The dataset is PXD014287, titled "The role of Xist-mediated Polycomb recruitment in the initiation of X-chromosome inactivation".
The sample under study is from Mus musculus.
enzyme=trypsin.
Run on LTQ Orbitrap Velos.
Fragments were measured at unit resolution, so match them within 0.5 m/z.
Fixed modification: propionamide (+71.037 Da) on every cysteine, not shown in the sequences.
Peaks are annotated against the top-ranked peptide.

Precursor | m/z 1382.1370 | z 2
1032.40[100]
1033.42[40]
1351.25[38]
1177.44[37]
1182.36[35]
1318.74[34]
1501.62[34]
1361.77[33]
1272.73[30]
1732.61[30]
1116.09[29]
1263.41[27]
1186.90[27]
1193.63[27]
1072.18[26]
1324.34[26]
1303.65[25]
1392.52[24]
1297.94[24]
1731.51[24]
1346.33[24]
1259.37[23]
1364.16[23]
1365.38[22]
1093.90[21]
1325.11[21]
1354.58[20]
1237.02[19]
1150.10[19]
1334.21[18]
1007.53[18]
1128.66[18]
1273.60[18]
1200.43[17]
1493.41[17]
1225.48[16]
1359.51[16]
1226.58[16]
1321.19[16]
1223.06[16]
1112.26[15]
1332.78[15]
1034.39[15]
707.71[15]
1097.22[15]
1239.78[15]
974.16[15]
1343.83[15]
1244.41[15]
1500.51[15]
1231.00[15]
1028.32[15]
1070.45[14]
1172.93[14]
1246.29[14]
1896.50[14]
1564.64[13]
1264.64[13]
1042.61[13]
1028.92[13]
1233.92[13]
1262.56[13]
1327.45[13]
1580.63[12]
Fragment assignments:
- 1032.40: y12
- 1033.42: y12 M+1
- 1182.36: b15-H2O
- 1263.41: y15
- 1200.43: b15
- 1500.51: b19
- 1028.32: b13
Likeliest peptide: [Acetyl]-AASAAATAAASAATAASAASGSPGSGEGSAGGEK (0.60)
Neutral mass: 2762.259 Da